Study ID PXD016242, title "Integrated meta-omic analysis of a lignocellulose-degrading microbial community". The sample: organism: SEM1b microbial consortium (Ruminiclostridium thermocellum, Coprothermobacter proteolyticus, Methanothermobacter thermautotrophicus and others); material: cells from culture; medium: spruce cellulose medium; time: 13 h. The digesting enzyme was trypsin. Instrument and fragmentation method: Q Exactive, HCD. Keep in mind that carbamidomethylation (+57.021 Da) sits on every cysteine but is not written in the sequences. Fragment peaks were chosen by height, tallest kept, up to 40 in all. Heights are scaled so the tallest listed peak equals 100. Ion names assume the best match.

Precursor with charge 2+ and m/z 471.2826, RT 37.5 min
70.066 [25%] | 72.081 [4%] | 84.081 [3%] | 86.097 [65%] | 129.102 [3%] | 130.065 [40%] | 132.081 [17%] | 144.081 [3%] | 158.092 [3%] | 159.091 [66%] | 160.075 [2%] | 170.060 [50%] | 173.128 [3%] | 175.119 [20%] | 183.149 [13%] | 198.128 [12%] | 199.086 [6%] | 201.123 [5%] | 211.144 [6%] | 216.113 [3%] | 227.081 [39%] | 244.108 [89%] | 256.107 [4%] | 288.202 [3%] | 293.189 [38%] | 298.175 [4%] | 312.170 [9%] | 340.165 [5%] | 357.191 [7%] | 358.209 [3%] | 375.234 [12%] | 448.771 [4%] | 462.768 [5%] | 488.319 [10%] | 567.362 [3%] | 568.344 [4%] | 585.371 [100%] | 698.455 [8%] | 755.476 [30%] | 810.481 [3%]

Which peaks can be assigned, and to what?
175.12	y1
288.20	y2
375.23	y3
488.32	y4
585.37	y5
293.19	y5++
698.46	y6
755.48	y7
244.11	b2
357.19	b3
158.09	y1-NH3
358.21	y3-NH3
567.36	y5-H2O
568.34	y5-NH3
216.11	a2
462.77	parent-NH3++
173.13	IS-CO internal
183.15	LP-CO internal
201.12	IS internal
211.14	LP internal
298.18	PIS internal
70.07	imm. P
86.10	imm. L/I
159.09	imm. W

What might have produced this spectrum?
WGLPISLR
Estimated probability: 0.99

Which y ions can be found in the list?
y1, y2, y3, y4, y5, y6 and y7.

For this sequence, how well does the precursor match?
The m/z calculates to 471.2820, so the error is +1.3 ppm.

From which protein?
NADH-dependent butanol dehydrogenase a (Bdh i) (COPRO5265_1098, B5Y9G2, Coprothermobacter proteolyticus), residues 331 to 338.

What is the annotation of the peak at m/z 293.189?
Peak m/z 293.189 -> y5++: the last 5 residues (PISLR), charge 2+.